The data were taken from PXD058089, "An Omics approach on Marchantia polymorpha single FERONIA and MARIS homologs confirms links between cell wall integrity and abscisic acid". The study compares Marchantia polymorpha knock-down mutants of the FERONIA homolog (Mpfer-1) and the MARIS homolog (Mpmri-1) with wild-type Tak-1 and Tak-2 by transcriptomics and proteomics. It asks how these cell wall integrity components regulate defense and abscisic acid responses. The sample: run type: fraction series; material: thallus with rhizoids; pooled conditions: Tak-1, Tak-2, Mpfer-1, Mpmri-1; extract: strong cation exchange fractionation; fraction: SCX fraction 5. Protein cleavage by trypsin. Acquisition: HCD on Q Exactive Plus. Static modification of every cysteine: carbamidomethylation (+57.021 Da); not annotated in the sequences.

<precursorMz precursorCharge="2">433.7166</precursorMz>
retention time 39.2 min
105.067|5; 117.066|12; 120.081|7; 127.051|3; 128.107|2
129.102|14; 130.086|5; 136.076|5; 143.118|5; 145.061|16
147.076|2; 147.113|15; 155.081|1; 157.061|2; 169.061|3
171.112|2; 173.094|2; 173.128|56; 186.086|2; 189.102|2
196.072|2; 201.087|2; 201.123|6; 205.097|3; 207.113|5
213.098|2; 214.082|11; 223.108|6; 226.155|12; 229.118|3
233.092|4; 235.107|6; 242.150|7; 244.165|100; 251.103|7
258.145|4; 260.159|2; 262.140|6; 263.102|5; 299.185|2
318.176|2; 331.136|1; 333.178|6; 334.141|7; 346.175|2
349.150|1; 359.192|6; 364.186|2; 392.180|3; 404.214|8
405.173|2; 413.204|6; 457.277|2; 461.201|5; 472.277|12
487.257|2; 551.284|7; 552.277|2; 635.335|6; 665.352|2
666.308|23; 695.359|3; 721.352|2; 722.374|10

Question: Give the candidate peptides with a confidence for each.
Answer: SIDFAADK
How sure: firm, 99%

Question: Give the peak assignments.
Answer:
173.128 a2+
666.308 y6+
147.113 y1+
129.102 y1-H2O+
404.214 y4+
120.081 immonium F
334.141 int. DFA
551.284 y5+
201.123 b2+
262.140 y2+
333.178 y3+
130.086 y1-NH3+

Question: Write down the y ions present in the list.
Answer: y1, y2, y3, y4, y5 and y6.